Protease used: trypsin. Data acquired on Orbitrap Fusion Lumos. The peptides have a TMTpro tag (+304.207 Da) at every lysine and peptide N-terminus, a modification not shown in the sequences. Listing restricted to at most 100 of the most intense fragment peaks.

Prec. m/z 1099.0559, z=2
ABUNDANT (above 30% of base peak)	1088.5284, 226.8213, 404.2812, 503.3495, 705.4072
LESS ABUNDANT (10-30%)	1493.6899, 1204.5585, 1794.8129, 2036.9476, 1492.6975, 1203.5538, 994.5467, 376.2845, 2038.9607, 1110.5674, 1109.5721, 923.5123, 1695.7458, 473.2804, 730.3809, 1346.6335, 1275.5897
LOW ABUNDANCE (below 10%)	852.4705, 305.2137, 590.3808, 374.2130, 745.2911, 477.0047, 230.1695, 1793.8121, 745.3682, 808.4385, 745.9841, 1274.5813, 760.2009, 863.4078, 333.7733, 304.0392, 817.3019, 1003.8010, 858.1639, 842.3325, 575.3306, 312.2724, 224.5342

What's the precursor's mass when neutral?
The value is 2196.097 Da, the product of (m/z − 1.00728) and 2.

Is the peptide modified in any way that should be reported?
Yes, record deamidation on N8.

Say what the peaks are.
y4: 374.2130
y5: 473.2804
y7: 730.3809
y11: 1088.5284
y12: 1203.5538
y13: 1274.5813
y15: 1492.6975
y18: 1793.8121
b1: 404.2812
b2: 503.3495
b3: 590.3808
b4: 705.4072
b5: 852.4705
b6: 923.5123
b7: 994.5467
b8: 1109.5721
a1: 376.2845
whole tag: 305.2137
b8 iso1: 1110.5674
y12 iso1: 1204.5585
y15 iso1: 1493.6899

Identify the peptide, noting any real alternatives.
VVSDFAAN[Deamidated]GATEQEVAAGR
Match probability: 0.99

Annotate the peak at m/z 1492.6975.
The ion observed at m/z 1492.6975 is y15. It represents the last 15 residues (FAANGATEQEVAAGR), charge 1+.

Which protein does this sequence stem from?
Peptidase, M16 family (Bd1078, Q6MNZ4), residues 368 to 386.

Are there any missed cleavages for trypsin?
Missed cleavages: none.